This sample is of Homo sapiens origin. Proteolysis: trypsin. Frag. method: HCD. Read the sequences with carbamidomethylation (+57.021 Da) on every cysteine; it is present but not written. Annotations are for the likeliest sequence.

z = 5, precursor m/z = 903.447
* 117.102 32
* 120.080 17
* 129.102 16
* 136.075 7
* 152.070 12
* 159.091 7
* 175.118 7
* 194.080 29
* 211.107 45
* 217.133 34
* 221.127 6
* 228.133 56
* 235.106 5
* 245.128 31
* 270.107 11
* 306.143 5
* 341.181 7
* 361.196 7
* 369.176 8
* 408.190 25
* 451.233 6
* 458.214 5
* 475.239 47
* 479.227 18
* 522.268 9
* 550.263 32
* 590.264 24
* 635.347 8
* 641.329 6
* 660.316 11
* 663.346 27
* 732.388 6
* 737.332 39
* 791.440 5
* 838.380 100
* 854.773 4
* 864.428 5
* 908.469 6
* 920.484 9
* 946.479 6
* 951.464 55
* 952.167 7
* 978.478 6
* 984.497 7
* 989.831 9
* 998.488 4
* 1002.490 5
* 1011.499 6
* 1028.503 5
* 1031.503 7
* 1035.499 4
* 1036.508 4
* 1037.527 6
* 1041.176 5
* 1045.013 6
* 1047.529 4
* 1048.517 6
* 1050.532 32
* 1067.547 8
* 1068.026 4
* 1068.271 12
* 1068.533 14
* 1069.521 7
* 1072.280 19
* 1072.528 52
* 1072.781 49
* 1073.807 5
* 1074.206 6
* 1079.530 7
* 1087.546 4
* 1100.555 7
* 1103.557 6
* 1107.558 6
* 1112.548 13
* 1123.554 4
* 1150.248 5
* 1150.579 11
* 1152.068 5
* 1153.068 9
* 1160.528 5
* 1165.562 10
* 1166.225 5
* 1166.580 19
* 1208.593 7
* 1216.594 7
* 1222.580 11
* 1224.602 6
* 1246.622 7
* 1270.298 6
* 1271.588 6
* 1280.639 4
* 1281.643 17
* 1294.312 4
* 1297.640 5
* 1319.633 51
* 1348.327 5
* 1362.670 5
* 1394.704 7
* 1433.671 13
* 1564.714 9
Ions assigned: 175.118 [y1 +R], 361.196 [y2 +W], 475.239 [y3 +N], 590.264 [y4 +D], 737.332 [y5 +F], 838.380 [y6 +T], 951.464 [y7 +I], 1050.532 [y8 +V], 1165.562 [y9 +D], 1222.580 [y10 +G], 1319.633 [y11 +P], 660.316 [y11^2+], 1433.671 [y12 +N], 1564.714 [y13 +M], 1152.068 [y19^2+], 1216.594 [y20^2+ +E], 1280.639 [y21^2+ +K], 1002.490 [y25^3+], 1208.593 [y30^3+], 228.133 [b2 +VQ], 458.214 [y3-NH3], 1035.499 [y17-H2O^2+], 211.107 [b2-NH3], 217.133 [int(PF-CO)], 235.106 [int(YA)], 245.128 [int(PF)], 270.107 [int(PGD)], 306.143 [int(YAA)], 369.176 [int(PGDV)], 408.190 [int(PFY)], 479.227 [int(PFYA)], 550.263 [int(PFYAA)], 663.346 [int(PFYAAL)], 120.080 [imm(F)], 136.075 [imm(Y)], 159.091 [imm(W)]
Proposed peptide: VQPFYAALKEFVDLMNSKESKFTFKMNPGDVITFDNWR
How sure: confident
Not ruled out: none close
Modified residues: none | Chemical formula: C209H310N50O58S2 | Share of listed intensity explained: 57% | Protein match: Gamma-butyrobetaine dioxygenase (BBOX1, O75936) | Location: 307-344 | Measured neutral mass: 4512.199 Da | Stretches of unproven order: V1-Q2, P3-L8, K9-D13, L14-S17, S20-K25